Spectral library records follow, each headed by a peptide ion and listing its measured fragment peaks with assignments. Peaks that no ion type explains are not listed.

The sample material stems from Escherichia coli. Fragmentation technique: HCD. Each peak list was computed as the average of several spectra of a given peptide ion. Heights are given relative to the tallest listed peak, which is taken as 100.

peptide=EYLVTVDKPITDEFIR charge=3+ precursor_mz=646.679
136.076 25 Imm-Y
175.120 15 y1
265.118 42 a2
275.103 8 b2-H2O
293.114 26 b2
316.151 8 int(TVD)
341.183 16 int(DKP)
388.187 14 b3-H2O
406.198 7 b3
559.815 9 y9++
564.316 14 y4
717.387 25 y12++
766.920 10 y13++
780.389 15 y6
893.475 8 y7
990.527 100 y8
1233.649 12 y10
Conf.: very high

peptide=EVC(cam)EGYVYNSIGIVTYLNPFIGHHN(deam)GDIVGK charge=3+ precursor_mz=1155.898
129.102 19 y1-H2O
133.043 85 Imm-C(cam)
136.076 45 Imm-Y
204.134 25 y2
211.108 17 b2-H2O
228.134 15 int(LN)
229.118 23 b2
278.114 12 int(YN)
290.080 65 int(C(cam)E)
303.203 18 y3
347.101 100 int(C(cam)EG)
371.138 60 b3-H2O
389.148 27 b3
416.287 17 y4
500.182 15 b4-H2O
510.165 24 int(C(cam)EGY)
557.202 58 b5-H2O
588.336 42 y6
696.358 18 y13++
703.363 40 y7
710.281 15 a6
720.265 21 b6-H2O
738.278 24 b6
840.420 33 y8
977.473 15 y9
1034.502 44 y10
1076.565 19 y20++
1147.583 15 y11
1391.709 61 y13
1505.749 25 y14
1618.835 18 y15
1882.942 16 y17
Conf.: very high